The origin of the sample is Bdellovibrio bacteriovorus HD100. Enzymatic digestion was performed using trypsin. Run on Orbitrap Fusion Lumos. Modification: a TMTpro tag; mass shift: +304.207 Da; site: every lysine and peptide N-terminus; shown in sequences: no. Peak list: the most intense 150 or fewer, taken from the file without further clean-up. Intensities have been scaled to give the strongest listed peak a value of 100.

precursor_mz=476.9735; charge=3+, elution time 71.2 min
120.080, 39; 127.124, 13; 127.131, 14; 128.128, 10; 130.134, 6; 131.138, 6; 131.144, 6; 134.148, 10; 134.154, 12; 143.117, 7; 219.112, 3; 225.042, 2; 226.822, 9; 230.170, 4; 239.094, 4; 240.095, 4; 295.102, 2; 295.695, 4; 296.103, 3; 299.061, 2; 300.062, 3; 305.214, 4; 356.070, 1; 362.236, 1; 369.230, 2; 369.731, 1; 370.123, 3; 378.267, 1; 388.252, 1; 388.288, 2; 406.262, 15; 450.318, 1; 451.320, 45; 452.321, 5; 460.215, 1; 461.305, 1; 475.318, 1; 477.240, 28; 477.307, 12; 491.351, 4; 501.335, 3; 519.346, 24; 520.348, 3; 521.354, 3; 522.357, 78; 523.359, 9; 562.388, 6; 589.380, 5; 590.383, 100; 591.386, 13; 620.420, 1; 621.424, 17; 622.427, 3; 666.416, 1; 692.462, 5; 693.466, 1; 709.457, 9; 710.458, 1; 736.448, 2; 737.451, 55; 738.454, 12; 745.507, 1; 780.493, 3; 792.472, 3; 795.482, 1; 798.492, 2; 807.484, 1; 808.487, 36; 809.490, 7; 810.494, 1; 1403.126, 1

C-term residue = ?
Lysine, symbol K.

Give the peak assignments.
y1 +K = 451.32 | y2 +A = 522.36 | y3 +V = 621.42 | y4 +A = 692.46 | b1 +T = 406.26 | b2 +I = 519.35 | b3 +A = 590.38 | b4 +F = 737.45 | b5 +A = 808.49 | b2-H2O = 501.34 | a1 = 378.27 | a2 = 491.35 | a3 = 562.39 | a4 = 709.46 | a5 = 780.49 | internal AF = 219.11 | imm. F = 120.08 | intact tag = 305.21 | tag reporter = 127.12 | tag reporter = 127.13 | tag reporter = 128.13 | tag reporter = 130.13 | tag reporter = 131.14 | tag reporter = 131.14 | tag reporter = 134.15 | tag reporter = 134.15 | y1 isotope = 452.32 | b2 isotope = 520.35 | y2 isotope = 523.36 | b3 isotope = 591.39 | y3 isotope = 622.43 | y4 isotope = 693.47 | a4 isotope = 710.46 | b4 isotope = 738.45 | b5 isotope = 809.49 | b5 2nd isotope = 810.49

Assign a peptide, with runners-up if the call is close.
TIAFAVAK, probability 0.99

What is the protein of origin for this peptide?
NAD-dependent malic enzyme (maeA, Q6MJE4), residues 521 to 528.